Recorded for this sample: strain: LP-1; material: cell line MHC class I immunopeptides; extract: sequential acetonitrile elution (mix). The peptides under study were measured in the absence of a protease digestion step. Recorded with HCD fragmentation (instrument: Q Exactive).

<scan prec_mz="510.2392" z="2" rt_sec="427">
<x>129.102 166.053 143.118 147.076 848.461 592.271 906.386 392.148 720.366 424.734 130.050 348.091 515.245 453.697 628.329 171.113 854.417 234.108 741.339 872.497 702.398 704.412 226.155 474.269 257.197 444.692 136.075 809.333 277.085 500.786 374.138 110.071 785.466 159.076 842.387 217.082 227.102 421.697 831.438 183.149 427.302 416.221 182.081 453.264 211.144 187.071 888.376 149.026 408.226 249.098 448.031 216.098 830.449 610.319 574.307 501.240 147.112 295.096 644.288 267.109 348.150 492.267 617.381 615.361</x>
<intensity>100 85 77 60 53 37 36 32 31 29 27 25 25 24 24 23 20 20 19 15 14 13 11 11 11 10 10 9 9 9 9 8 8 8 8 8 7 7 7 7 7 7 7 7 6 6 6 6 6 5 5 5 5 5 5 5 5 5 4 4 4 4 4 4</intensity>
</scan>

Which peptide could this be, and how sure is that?
- IPKSSDPEM[+15.9949] (prob. 0.99)

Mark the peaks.
166.053: y_1, 183.149: a_2, 211.144: b_2, 277.085: y_2-H2O, 295.096: y_2, 374.138: y_3-H2O, 392.148: y_3, 421.697: y_8-CH4SO^2+, 444.692: y_8-H2O^2+, 453.697: y_8^2+, 515.245: PKSSD internal, 610.319: b_6-H2O, 628.329: b_6, 809.333: y_7, 842.387: y_8-CH4SO, 854.417: b_8, 888.376: y_8-H2O, 906.386: y_8

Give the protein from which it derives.
Transcription factor E3 (TFE3, P19532), residues 373 to 381.

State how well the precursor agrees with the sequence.
Computed m/z 510.2393, giving -0.3 ppm error.